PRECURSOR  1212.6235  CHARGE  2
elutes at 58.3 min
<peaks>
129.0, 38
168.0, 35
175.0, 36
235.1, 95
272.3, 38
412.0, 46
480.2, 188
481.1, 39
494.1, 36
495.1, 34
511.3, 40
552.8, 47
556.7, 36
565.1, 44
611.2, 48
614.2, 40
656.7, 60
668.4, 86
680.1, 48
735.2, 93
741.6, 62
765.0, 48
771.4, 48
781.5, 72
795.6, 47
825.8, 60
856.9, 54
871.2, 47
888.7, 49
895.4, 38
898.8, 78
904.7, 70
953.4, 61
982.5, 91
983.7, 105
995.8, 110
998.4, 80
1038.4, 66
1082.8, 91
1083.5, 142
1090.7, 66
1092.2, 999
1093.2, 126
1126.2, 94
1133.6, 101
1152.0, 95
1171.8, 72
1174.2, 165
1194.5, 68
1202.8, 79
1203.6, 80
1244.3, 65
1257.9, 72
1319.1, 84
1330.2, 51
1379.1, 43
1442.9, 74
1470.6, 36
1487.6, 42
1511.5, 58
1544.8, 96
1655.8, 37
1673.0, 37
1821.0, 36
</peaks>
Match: LKPHEFQGGTFTVSNLGMYGIK
Match confidence: 0.98
Modifications: none | Chemical formula: C111H170N28O31S | Calculated mass: 2423.2308 Da | Precursor error: +0.7 ppm | Share of listed intensity explained: 36% | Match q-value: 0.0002 | Residues whose order the peaks leave open: L1-K2, P3-F6, G8-V13, G17-M18, Y19-K22
Explained peaks:
y20++	1092.2
y4	480.2
y15	1544.8
y9	982.5
y6	668.4
prec-H2O++	1203.6
b13	1442.9
y7	781.5
y4 13C	481.1
y8	895.4
y1-H2O	129.0
y16	1673.0
y16-NH3	1655.8

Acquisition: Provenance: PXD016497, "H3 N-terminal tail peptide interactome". The sample under study is from Xenopus laevis. Conditions of this sample: material: egg extract; extract: biotinylated H3.3 N-terminal tail peptide pull-down, streptavidin beads. Enzymatic digestion was performed using trypsin. Peptides were fragmented with HCD and the spectra were recorded on Orbitrap Fusion. Fragments were measured at unit resolution, so match them within 0.5 m/z.